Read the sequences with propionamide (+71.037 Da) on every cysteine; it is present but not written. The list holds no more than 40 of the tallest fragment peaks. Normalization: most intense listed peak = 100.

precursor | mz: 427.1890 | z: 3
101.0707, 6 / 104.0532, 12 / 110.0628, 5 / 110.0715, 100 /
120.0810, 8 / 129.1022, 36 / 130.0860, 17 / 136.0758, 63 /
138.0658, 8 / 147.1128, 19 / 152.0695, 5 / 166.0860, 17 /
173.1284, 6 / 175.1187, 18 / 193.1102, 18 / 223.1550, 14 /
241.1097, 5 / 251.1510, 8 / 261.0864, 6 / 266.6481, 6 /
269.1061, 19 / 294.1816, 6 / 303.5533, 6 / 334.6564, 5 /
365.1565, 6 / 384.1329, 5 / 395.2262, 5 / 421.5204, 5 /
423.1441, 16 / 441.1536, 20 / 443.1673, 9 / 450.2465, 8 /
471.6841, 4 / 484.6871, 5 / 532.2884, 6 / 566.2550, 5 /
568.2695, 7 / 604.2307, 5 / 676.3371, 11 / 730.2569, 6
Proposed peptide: HMN(deam)GYGSHTFK (almost certain, 99%)
Mods: deamidation on N3; Precursor error: +0.0 ppm; Cleavages seen: 8 of 10; From protein: Catalase (CAT, P00432); Location: 211-221; Species: Bos taurus; Measured neutral mass: 1278.545 Da; Stretches of unproven order: H1-M2, G6-S7
Identified fragments:
- 147.11: y(1) +K
- 294.18: y(2) +F
- 395.23: y(3) +T
- 532.29: y(4) +H
- 266.65: y(4) 2+
- 676.34: y(6) +GS
- 269.11: b(2) +HM
- 384.13: b(3) +N(deam)
- 441.15: b(4) +G
- 443.17: b(8) 2+
- 129.10: y(1)-H2O
- 130.09: y(1)-NH3
- 423.14: b(4)-H2O
- 730.26: b(7)-H2O
- 484.69: b(9)-H2O 2+
- 241.11: a(2)
- 421.52: precursor-NH3 3+
- 104.05: imm M
- 110.07: imm H
- 120.08: imm F
- 136.08: imm Y

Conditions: The sample originates from Bos taurus. Conditions of this sample: strain: German Holstein; material: kidney cortex and medulla; medium: total mixed ration, 15% crude protein. The enzyme used for digestion was trypsin. Spectra were acquired on Q Exactive HF.